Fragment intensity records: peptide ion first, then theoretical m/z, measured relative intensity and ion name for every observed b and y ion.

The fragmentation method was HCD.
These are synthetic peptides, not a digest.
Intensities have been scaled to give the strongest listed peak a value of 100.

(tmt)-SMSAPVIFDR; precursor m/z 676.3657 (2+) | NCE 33
175.119 → 100 [y1+] / 606.312 → 45 [b4+] / 802.433 → 35 [b6+] / 1177.612 → 22 [b9+] / 915.517 → 20 [b7+] / 317.202 → 19 [b1+] /
746.420 → 18 [y6+] / 535.275 → 17 [b3+] / 904.489 → 13 [y8+] / 448.243 → 12 [b2+] / 1035.529 → 10 [y9+] / 817.457 → 8 [y7+] /
290.146 → 5 [y2+] / 703.365 → 4 [b5+] / 1062.586 → 3 [b8+]

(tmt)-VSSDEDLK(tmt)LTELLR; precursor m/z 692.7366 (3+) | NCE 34
607.905 → 100 [y8++] / 175.119 → 36 [y1+] / 729.940 → 32 [y10++] / 838.461 → 29 [b11++] / 862.399 → 29 [b6+] / 618.330 → 21 [b4+] /
666.874 → 21 [b8++] / 329.239 → 18 [b1+] / 401.287 → 14 [y3+] / 874.486 → 14 [y13++] / 895.003 → 14 [b12++] / 951.545 → 14 [b13++] /
665.419 → 11 [y9++] / 723.416 → 11 [b9++] / 416.271 → 4 [b2+] / 551.363 → 4 [y7++] / 631.377 → 4 [y5+] / 744.461 → 4 [y6+] /
747.372 → 4 [b5+] / 773.940 → 4 [b10++]

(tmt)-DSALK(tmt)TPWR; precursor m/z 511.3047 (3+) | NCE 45
175.119 → 100 [y1+] / 503.266 → 93 [b3+] / 487.308 → 82 [b5++] / 432.229 → 41 [b2+] / 616.350 → 39 [b4+] / 345.197 → 37 [b1+] /
458.251 → 36 [y3+] / 537.832 → 23 [b6++] / 594.359 → 18 [y8++] / 559.299 → 13 [y4+] / 361.198 → 6 [y2+] / 916.557 → 5 [y5+] /
550.843 → 4 [y7++] / 458.782 → 2 [y5++] / 586.358 → 2 [b7++] / 229.629 → 1 [y3++]

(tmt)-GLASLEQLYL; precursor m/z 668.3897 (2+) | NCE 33
928.530 → 100 [b7+] / 671.429 → 69 [b5+] / 800.472 → 50 [b6+] / 295.165 → 47 [y2+] / 1041.614 → 39 [b8+] / 558.345 → 36 [b4+] /
471.313 → 14 [b3+] / 400.276 → 3 [b2+] / 132.102 → 2 [y1+] / 408.249 → 2 [y3+]

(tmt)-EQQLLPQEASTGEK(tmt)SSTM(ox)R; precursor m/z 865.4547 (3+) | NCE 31
841.498 → 100 [b5+] / 728.414 → 46 [b4+] / 877.433 → 44 [y14++] / 615.330 → 30 [b3+] / 359.213 → 19 [b1+] / 933.975 → 14 [y15++] /
175.119 → 13 [y1+] / 487.271 → 13 [b2+] / 1210.623 → 12 [b18++] / 477.766 → 11 [y6++] / 700.356 → 11 [y11++] / 1195.652 → 10 [b8+] /
1118.576 → 9 [y18++] / 1086.581 → 8 [b16++] / 999.549 → 7 [b14++] / 990.517 → 6 [y16++] / 1054.546 → 6 [y17++] / 1043.065 → 5 [b15++] /
597.266 → 4 [y5+] / 664.838 → 4 [y10++] / 1066.609 → 4 [b7+] / 1140.588 → 4 [y8+] / 1328.668 → 4 [y10+] / 570.798 → 3 [y8++] /
621.321 → 3 [y9++] / 1137.105 → 3 [b17++] / 1266.689 → 3 [b9+] / 1399.705 → 3 [y11+] / 1640.833 → 3 [b13+] / 1753.859 → 3 [y14+] /
510.234 → 2 [y4+] / 764.877 → 2 [y12++]

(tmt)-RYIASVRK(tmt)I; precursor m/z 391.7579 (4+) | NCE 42
451.803 → 100 [y6++] / 410.748 → 81 [b5++] / 193.639 → 66 [b1++] / 489.360 → 53 [y2+] / 367.232 → 38 [b4++] / 386.271 → 30 [b1+] /
416.284 → 30 [y5++] / 508.345 → 23 [y7++] / 275.171 → 21 [b2++] / 331.713 → 21 [b3++] / 460.282 → 20 [b6++] / 538.332 → 20 [b7++] /
589.877 → 18 [y8++] / 820.488 → 13 [b5+] / 549.335 → 12 [b2+] / 132.102 → 11 [y1+] / 359.224 → 11 [b7+++] / 372.768 → 9 [y4++] /
733.456 → 9 [b4+] / 662.419 → 6 [b3+] / 919.556 → 4 [b6+] / 323.234 → 2 [y3++]

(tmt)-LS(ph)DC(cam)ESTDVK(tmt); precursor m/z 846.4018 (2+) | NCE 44
475.344 → 100 [y2+] / 376.276 → 96 [y1+] / 343.254 → 56 [b1+] / 590.371 → 16 [y3+] / 778.451 → 15 [y5+] / 1067.524 → 8 [y7+] /
691.419 → 6 [y4+]

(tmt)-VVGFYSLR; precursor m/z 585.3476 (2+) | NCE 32
841.457 → 100 [y7+] / 175.119 → 94 [y1+] / 882.492 → 77 [b6+] / 632.397 → 75 [b4+] / 329.239 → 74 [b1+] / 795.460 → 59 [b5+] /
742.388 → 52 [y6+] / 428.307 → 30 [b2+] / 485.328 → 29 [b3+] / 995.576 → 25 [b7+] / 288.203 → 7 [y2+] / 538.298 → 7 [y4+] /
685.367 → 6 [y5+] / 375.235 → 5 [y3+]